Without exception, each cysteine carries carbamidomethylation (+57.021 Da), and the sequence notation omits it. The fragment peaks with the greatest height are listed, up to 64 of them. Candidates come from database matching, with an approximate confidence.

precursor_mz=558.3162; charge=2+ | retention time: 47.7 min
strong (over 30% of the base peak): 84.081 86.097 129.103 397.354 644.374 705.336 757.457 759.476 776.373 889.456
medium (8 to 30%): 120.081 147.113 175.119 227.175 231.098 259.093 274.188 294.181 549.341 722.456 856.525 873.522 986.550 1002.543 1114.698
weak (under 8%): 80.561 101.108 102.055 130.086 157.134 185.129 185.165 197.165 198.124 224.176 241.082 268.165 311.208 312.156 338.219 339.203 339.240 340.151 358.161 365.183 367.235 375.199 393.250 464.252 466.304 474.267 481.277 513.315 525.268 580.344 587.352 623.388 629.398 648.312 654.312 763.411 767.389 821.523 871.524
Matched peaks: 175.119 y1, 375.199 y3, 648.312 y5, 705.336 y6, 776.373 y7, 889.456 y8, 1002.543 y9, 227.175 b2, 86.097 imm. L/I, 102.055 imm. E
Likeliest peptide: ILLAGCLAER
How sure: 99%
Modified residues: only the fixed ones | Calculated monoisotopic mass: 1114.6169 Da | Backbone bonds with an ion: 7 of 9 | Order taken from the database: C6-L7, A8-E9
Apparently also in the isolation window: KINPLGVVFK (2+), giving 147.113 y1, 294.181 y2, 393.250 y3, 549.341 y5, 623.388 b6, 722.456 b7, 759.476 y7, 821.523 b8, 873.522 y8

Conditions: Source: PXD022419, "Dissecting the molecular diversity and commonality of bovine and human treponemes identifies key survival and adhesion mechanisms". The sample: organism: Treponema phagedenis; material: cell pellet. Cleaved with trypsin. Source instrument: Q Exactive.